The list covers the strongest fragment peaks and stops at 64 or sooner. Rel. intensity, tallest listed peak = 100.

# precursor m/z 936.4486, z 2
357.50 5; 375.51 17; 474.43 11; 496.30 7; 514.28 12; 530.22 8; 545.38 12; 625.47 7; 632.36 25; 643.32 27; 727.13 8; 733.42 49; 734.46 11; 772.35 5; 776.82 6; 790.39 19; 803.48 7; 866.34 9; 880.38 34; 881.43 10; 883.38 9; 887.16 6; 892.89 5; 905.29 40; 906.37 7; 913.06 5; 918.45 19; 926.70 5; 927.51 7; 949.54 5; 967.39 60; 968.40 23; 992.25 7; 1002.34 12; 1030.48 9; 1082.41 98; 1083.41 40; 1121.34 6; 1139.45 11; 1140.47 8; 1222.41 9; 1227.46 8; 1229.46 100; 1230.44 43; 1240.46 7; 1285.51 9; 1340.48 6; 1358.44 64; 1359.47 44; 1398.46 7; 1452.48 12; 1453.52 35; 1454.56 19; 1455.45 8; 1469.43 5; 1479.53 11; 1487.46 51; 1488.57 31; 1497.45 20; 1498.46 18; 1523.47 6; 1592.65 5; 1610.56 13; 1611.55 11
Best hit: IGDVEEFDSFTSAVIDK
ID confidence: very high, 99%
Mods: none
Calculated monoisotopic mass: 1870.8836 Da
Share of listed intensity explained: 81%
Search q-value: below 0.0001
Source protein: Multifunctional fusion protein (BEMITA_LOCUS764, A0A7S5HGP2)
Species: Bemisia tabaci
Measured neutral mass: 1870.883 Da
Annotated peaks: 474.43 y4 | 545.38 y5 | 632.36 y6 | 733.42 y7 | 880.38 y8 | 967.39 y9 | 1082.41 y10 | 1229.46 y11 | 1358.44 y12 | 1487.46 y13 | 514.28 b5 | 643.32 b6 | 790.39 b7 | 905.29 b8 | 992.25 b9 | 1139.45 b10 | 1240.46 b11 | 1398.46 b13 | 1497.45 b14 | 1610.56 b15 | 949.54 y9-H2O | 1340.48 y12-H2O | 496.30 b5-H2O | 772.35 b7-H2O | 887.16 b8-H2O | 1121.34 b10-H2O | 1222.41 b11-H2O | 1479.53 b14-H2O | 1592.65 b15-H2O | 927.51 prec-H2O 2+ | 734.46 y7 13C | 881.43 y8 13C | 906.37 b8 13C | 968.40 y9 13C | 1083.41 y10 13C | 1140.47 b10 13C | 1230.44 y11 13C | 1359.47 y12 13C | 1488.57 y13 13C | 1498.46 b14 13C | 1611.55 b15 13C

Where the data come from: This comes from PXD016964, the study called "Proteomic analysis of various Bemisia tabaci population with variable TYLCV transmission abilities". The sample material stems from Bemisia tabaci. Conditions of this sample: material: whole adult insects; medium: cotton seedlings. Protease for the digest: trypsin. The experiment used LTQ Orbitrap Velos as its mass spectrometer. Expect fragment mass errors of up to 0.5 m/z.